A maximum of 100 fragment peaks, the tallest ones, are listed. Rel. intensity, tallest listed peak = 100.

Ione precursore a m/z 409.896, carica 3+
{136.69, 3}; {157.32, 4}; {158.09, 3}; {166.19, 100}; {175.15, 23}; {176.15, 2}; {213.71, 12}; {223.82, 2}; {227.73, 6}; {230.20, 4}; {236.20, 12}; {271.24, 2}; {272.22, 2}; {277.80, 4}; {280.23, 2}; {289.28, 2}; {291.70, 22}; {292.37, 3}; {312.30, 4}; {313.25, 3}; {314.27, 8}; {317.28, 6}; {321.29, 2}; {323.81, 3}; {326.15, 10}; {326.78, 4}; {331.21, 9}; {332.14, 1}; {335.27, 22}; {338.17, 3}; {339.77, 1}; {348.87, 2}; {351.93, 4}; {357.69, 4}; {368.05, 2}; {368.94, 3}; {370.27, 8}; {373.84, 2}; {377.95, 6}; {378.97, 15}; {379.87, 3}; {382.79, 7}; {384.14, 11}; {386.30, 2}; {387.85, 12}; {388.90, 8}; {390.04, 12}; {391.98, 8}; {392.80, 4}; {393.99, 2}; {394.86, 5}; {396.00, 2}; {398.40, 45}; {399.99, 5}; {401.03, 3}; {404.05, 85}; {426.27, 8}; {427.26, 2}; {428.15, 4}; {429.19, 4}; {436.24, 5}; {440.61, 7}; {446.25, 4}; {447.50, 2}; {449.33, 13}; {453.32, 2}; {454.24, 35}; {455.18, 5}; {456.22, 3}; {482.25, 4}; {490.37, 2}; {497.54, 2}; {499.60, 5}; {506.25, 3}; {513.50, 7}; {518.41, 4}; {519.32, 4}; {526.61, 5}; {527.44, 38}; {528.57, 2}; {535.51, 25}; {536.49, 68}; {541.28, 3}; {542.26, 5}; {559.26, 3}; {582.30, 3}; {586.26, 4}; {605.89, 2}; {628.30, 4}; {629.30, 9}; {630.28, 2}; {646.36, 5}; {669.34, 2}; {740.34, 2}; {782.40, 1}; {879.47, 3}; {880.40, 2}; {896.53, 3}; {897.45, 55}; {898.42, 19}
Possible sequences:
#1 [TMT6plex]-SHQSLDRR - 0.99
Modified residues: a TMT 6/10/11-plex tag on the N-terminus
Elemental formula: C47[13C]4H87N18[15N]O16
Theoretical neutral mass: 1226.6683 Da
Backbone bonds with an ion: 7 of 7
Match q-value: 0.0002
Protein: Fatty acid synthase (Fasn, P12785)
Position in protein: 2401-2408
Ion assignments: {"y2 2+": 166.19, "y1": 175.15, "b3 2+": 291.70, "y2-NH3": 314.27, "b1": 317.28, "b4-H2O 2+": 326.15, "y2": 331.21, "b4 2+": 335.27, "y6-H2O 2+": 378.97, "y6 2+": 387.85, "prec-H2O 3+": 404.05, "a2": 426.27, "y3": 446.25, "b6 2+": 449.33, "b2": 454.24, "b2 isotope": 455.18, "b7 2+": 527.44, "y4": 559.26, "b3": 582.30, "y5-NH3": 629.30, "y5-NH3 isotope": 630.28, "y5": 646.36, "b6": 897.45, "b6 isotope": 898.42}

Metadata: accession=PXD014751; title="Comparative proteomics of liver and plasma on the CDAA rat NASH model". The sample derives from Rattus norvegicus. Liver homogenised, or plasma depleted of six abundant proteins; SDS denaturation, TCEP/iodoacetamide, acetone precipitation, trypsin/LysC digest, TMT labelling, high-pH reversed-phase fractionation into 8 fractions; nanoLC C18 75 cm, Orbitrap Fusion Lumos SPS-MS3. Sample details: strain: Han Wistar (RjHan:WI); time: 12 weeks on diet; diet: CDAA and CSAA animals mixed in one TMT plex. The proteins underwent trypsin digestion. Acquired on Orbitrap Fusion Lumos with CID. Fragment m/z values are accurate only to about 0.5.